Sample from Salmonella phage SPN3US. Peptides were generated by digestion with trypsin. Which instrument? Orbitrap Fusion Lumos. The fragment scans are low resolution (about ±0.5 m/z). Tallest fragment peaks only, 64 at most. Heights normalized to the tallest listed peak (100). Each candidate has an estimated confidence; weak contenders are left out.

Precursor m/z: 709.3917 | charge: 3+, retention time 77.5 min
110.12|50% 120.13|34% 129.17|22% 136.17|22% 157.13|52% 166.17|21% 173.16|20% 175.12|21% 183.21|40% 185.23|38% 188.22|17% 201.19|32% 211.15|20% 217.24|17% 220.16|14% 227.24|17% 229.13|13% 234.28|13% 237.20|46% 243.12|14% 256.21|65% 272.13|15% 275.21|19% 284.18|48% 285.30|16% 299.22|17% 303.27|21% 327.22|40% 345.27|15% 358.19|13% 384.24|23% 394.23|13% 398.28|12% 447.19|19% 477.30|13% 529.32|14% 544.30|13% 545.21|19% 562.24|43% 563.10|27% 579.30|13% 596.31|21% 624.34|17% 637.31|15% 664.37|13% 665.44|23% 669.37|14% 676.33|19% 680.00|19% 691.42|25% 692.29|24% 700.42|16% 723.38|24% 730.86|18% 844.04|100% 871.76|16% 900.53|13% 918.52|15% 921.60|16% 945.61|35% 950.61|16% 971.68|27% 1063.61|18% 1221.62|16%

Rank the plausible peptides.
{"AIAALPEMHELNIGHAIIGR": 0.99}

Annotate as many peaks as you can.
| m/z | ion |
|---|---|
| 175.12 | y(1)+ +R |
| 345.27 | y(3)+ +IG |
| 173.16 | y(3)++ |
| 529.32 | y(5)+ +AI |
| 723.38 | y(7)+ +GH |
| 950.61 | y(9)+ +NI |
| 665.44 | y(12)++ +HEL |
| 844.04 | y(15)++ +PEM |
| 900.53 | y(16)++ +L |
| 971.68 | y(18)++ +AA |
| 185.23 | b(2)+ +AI |
| 256.21 | b(3)+ +A |
| 327.22 | b(4)+ +A |
| 299.22 | a(4)+ |
| 157.13 | a(2)+ or y(1)-H2O+ |
| 730.86 | b(14)++ or y(13)++ |
| 1063.61 | y(10)+ or b(10)+ |
| 110.12 | Imm-H |

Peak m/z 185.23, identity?
At m/z 185.23 the ion is b(2)+, which denotes the first 2 residues (AI), charge 1+.